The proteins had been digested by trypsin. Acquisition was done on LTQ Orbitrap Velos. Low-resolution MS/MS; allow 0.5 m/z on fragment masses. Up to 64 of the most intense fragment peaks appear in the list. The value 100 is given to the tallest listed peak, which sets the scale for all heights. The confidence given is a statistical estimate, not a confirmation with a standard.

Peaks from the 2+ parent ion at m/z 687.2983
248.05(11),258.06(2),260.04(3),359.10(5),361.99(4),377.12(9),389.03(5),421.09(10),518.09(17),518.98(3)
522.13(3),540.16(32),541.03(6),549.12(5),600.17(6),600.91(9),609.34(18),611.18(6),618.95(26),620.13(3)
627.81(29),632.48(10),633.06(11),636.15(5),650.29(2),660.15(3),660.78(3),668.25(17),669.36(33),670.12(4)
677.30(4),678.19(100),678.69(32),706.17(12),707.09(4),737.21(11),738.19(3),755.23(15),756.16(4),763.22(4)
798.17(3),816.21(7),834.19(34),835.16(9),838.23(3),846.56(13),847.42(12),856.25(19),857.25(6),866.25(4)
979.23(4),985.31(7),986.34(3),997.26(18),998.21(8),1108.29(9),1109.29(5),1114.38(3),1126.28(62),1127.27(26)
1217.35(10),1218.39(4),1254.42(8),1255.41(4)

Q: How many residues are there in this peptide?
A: Residues: 13.

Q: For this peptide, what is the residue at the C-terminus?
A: T, threonine.

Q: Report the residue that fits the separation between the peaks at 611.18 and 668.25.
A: A gap of 57.07 fits glycine (G), residue mass 57.02.

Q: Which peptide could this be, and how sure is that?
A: GVCEETSGAYEKT
How sure: 99%
Alternatives: none

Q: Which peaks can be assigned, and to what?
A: y2+ at 248.05, b3+ at 260.04, y3-H2O+ at 359.10, y3+ at 377.12, b4+ at 389.03, b5+ at 518.09, b5+ isotope at 518.98, y4-H2O+ at 522.13, y4+ at 540.16, y4+ isotope at 541.03, y11++ at 609.34, y5+ at 611.18, b12++ at 627.81, y6-H2O+ at 650.29, y6+ at 668.25, p-H2O++ at 678.19, b7+ at 706.17, b7+ isotope at 707.09, y7-H2O+ at 737.21, y7+ at 755.23, y7+ isotope at 756.16, b8+ at 763.22, b9-H2O+ at 816.21, b9+ at 834.19, b9+ isotope at 835.16, y8-H2O+ at 838.23, y8+ at 856.25, y8+ isotope at 857.25, b10-H2O+ at 979.23, y9+ at 985.31, y9+ isotope at 986.34, b10+ at 997.26, b10+ isotope at 998.21, b11-H2O+ at 1108.29, b11-H2O+ isotope at 1109.29, y10+ at 1114.38, b11+ at 1126.28, b11+ isotope at 1127.27, y11+ at 1217.35, y11+ isotope at 1218.39, b12+ at 1254.42, b12+ isotope at 1255.41